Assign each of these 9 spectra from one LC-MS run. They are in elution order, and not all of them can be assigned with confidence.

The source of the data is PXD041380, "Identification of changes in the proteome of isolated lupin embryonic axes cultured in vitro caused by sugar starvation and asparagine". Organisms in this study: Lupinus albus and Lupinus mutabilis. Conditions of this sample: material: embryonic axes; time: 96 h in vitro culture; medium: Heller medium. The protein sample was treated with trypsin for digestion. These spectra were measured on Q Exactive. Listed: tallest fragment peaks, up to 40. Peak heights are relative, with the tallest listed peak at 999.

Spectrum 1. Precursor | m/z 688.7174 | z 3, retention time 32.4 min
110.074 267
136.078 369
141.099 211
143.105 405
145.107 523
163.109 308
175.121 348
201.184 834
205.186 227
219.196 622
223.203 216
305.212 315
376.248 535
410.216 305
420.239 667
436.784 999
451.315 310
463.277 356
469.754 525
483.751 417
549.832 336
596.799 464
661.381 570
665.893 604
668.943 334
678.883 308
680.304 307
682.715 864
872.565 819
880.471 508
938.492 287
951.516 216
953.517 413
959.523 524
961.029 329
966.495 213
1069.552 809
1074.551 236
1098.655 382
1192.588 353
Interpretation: no confident match

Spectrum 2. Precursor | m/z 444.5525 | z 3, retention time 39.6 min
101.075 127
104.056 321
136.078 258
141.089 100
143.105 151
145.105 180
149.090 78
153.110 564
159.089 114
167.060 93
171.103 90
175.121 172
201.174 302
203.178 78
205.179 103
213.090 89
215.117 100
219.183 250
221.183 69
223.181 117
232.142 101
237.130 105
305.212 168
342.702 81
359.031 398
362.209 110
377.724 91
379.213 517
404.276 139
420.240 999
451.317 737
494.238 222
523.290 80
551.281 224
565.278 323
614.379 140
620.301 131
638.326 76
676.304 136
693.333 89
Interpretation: (+304.21)-DMSQADFGR isolated at M+1 (0.99)
Fragment assignments:
ion	m/z
b1+	420.24
y3+	379.21
y5+	565.28
M immonium	104.06
b2+	551.28
y4+	494.24
y1+	175.12
whole tag	305.21
y6-NH3+	676.30
b3-H2O+	620.30
y2+	232.14
y2-NH3+	215.12
y6+	693.33
a2+	523.29
b3+	638.33

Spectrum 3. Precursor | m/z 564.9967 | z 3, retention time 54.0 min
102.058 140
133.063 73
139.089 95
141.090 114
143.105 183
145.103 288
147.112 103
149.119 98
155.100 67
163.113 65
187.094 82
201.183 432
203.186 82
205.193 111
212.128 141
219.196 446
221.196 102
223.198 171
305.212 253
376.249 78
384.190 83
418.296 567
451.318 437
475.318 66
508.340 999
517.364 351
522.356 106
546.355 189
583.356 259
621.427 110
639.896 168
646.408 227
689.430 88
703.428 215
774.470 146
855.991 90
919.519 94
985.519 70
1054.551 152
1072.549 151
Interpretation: (+304.21)-LVEGAN(-17.03)GGSIGK(+304.21) (0.70)
Fragment assignments:
ion	m/z
y2+	508.34
b1+	418.30
y1+	451.32
b2+	517.36
whole tag	305.21
b3+	646.41
b4+	703.43
b9-H2O+	1054.55
b9+	1072.55
b5+	774.47
y3+	621.43
y7+	919.52
b8+	985.52

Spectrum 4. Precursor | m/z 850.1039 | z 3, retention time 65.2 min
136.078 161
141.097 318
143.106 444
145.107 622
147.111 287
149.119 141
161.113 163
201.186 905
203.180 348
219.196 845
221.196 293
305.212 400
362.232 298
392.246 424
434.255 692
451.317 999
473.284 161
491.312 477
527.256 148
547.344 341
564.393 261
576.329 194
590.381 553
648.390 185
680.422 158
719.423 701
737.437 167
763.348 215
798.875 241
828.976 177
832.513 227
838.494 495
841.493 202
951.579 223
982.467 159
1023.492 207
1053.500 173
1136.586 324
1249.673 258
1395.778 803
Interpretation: (+304.21)-EAAM(+15.99)MQATENQALGTTQK(+304.21) isolated at M+1 (0.50); alternatively (+304.21)-EAAMM(+15.99)QATENQALGTTQK(+304.21) isolated at M+1 (0.40)
The doubt is over which residue is modified.
Fragment assignments (best match):
ion	m/z
y1+	451.32
b1+	434.26
y5+	838.49
whole tag	305.21
y6+	951.58
b3+	576.33
b7+	1053.50
b6+	982.47
y3+	680.42

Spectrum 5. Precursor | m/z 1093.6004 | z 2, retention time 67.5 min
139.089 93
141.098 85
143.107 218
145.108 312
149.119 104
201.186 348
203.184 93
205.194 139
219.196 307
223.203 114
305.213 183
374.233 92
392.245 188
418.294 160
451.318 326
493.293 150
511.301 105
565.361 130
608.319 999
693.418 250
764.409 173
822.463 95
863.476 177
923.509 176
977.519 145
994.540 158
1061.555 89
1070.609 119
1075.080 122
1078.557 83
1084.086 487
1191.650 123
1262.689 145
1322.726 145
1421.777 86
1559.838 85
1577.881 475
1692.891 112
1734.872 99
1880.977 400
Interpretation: (+304.21)-STN(+0.98)GVVNTLATEGANK(+304.21) isolated at M+1 (0.90)
Fragment assignments:
ion	m/z
b3+	608.32
prec-H2O++	1084.09
y13+	1577.88
y1+	451.32
y4+	693.42
b1+	392.25
whole tag	305.21
b6+	863.48
y6+	923.51
b5+	764.41
y7+	994.54
b2+	493.29
y10+	1322.73
b10+	1262.69
b7+	977.52
y2+	565.36
b9+	1191.65
y14+	1692.89
b15+	1734.87
y5+	822.46
y11+	1421.78

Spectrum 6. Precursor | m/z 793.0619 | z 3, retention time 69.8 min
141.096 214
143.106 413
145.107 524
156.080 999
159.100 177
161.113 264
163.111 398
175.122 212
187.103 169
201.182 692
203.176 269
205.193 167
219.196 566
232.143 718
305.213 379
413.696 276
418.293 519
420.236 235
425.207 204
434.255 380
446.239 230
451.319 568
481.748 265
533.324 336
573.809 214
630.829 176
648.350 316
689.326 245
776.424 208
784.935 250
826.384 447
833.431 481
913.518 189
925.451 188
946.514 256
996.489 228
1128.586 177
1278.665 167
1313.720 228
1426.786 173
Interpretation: (+304.21)-EVN(+0.98)GAGINSSFAVHQDVN(+0.98)GR (0.99)
Fragment assignments:
ion	m/z
y2+	232.14
b6+	833.43
y7+	826.38
b1+	434.26
whole tag	305.21
b2+	533.32
b3+	648.35
y7++	413.70
b7+	946.51
y6+	689.33
y4+	446.24
y9+	996.49
y1+	175.12
b5+	776.42
y8+	925.45

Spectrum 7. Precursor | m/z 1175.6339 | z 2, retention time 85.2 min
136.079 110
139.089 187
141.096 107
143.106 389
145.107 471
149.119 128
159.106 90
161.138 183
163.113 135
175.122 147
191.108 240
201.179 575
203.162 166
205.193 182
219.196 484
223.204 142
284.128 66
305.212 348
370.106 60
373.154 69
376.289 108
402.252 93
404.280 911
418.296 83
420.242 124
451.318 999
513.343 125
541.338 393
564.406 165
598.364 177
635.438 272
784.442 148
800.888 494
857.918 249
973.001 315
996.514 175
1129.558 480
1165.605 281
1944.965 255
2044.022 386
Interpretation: (+304.21)-VHGWETDDVEEIALK(+304.21) isolated at M+1 (0.99)
Fragment assignments:
ion	m/z
y1+	451.32
b1+	404.28
b7+	1129.56
b2+	541.34
whole tag	305.21
y3+	635.44
b12++	857.92
b3+	598.36
b6-H2O+	996.51
y2+	564.41
b4+	784.44
a2+	513.34
a1+	376.29

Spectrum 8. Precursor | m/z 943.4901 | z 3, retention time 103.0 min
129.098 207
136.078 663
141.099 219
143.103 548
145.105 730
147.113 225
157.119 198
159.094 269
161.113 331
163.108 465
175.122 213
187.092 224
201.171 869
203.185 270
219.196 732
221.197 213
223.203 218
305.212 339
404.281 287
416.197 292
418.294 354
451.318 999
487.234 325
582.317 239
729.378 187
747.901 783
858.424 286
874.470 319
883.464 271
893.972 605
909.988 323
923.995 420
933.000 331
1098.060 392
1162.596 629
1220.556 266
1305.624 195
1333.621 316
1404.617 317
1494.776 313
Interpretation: (+304.21)-GGYFEM(+15.99)TNIPPETVDEIYK(+304.21) isolated at M+1 (0.45)
Fragment assignments:
ion	m/z
y1+	451.32
y10++	747.90
Y immonium	136.08
whole tag	305.21
b9+	1333.62
y10+	1494.78
b5+	858.42
b8+	1220.56
b3+	582.32
b4+	729.38

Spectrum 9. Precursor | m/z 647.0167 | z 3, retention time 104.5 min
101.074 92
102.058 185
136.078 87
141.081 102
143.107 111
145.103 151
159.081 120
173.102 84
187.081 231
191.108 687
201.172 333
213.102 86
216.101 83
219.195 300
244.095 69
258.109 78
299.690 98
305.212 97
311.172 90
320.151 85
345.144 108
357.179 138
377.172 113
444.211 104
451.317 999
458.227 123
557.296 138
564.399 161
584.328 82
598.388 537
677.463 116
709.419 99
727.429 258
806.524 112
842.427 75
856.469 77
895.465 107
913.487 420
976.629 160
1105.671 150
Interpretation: ISQEVLGDALGEEFK(+304.21) (0.99)
Fragment assignments:
ion	m/z
y1+	451.32
y2+	598.39
y5+	913.49
y3+	727.43
b5+	557.30
int. QEV	357.18
b4+	458.23
b9-H2O+	895.47
int. SQEV	444.21
y3-H2O+	709.42
whole tag	305.21
b3-H2O+	311.17
int. QE	258.11
y4+	856.47
b8+	842.43
int. GDA	244.10